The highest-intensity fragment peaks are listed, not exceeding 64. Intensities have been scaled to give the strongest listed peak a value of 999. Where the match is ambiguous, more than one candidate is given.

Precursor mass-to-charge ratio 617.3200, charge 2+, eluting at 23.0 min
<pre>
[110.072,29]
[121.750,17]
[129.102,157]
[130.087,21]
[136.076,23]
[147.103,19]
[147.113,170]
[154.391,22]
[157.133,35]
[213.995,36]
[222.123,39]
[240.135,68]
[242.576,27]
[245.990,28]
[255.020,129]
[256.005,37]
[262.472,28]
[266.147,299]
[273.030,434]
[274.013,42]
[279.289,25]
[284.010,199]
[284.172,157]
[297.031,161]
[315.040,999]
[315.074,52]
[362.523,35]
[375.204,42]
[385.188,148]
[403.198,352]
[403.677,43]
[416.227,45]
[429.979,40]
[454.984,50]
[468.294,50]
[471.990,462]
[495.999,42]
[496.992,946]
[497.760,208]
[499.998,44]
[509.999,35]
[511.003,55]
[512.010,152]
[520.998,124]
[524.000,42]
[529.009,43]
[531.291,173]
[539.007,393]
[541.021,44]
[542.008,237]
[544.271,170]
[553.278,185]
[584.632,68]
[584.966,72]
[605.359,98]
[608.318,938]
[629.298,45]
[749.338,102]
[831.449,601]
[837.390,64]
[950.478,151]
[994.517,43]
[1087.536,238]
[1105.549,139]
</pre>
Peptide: [Gln->pyro-Glu]-QKYPEHAIHK
Assignment confidence: 90%
Alternatives: -
PTMs: cyclisation to pyroglutamate on the N-terminus | Chemical formula: C57H84N16O15 | Calculated monoisotopic mass: 1232.6302 Da | Precursor error: -3.9 ppm | Protein match: DNA replication licensing factor MCM5 (MCM5, P33992) | Observed mass: 1232.625 Da | Order taken from the database: Q1-K2, P4-E5
Ion assignments:
<pre>
[110.072,29] immonium H
[121.750,17] ?
[129.102,157] y1-H2O
[130.087,21] y1-NH3
[136.076,23] immonium Y
[147.103,19] ?
[147.113,170] y1
[154.391,22] ?
[157.133,35] ?
[213.995,36] ?
[222.123,39] b2-H2O
[240.135,68] b2
[242.576,27] ?
[245.990,28] ?
[255.020,129] ?
[256.005,37] ?
[262.472,28] ?
[266.147,299] ?
[273.030,434] ?
[274.013,42] ?
[279.289,25] ?
[284.010,199] ?
[284.172,157] y2
[297.031,161] ?
[315.040,999] ?
[315.074,52] ?
[362.523,35] ?
[375.204,42] a3
[385.188,148] b3-H2O
[403.198,352] b3
[403.677,43] ?
[416.227,45] y7^2+
[429.979,40] ?
[454.984,50] ?
[468.294,50] y4
[471.990,462] ?
[495.999,42] ?
[496.992,946] ?
[497.760,208] y8^2+
[499.998,44] ?
[509.999,35] ?
[511.003,55] ?
[512.010,152] ?
[520.998,124] ?
[524.000,42] ?
[529.009,43] ?
[531.291,173] ?
[539.007,393] ?
[541.021,44] ?
[542.008,237] ?
[544.271,170] b9^2+
[553.278,185] ?
[584.632,68] ?
[584.966,72] ?
[605.359,98] y5
[608.318,938] prec-H2O^2+
[629.298,45] b5
[749.338,102] ?
[831.449,601] y7
[837.390,64] b7
[950.478,151] b8
[994.517,43] y8
[1087.536,238] b9
[1105.549,139] ?
</pre>

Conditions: The sample material stems from Homo sapiens. Proteolysis: trypsin. Spectra were acquired by HCD fragmentation.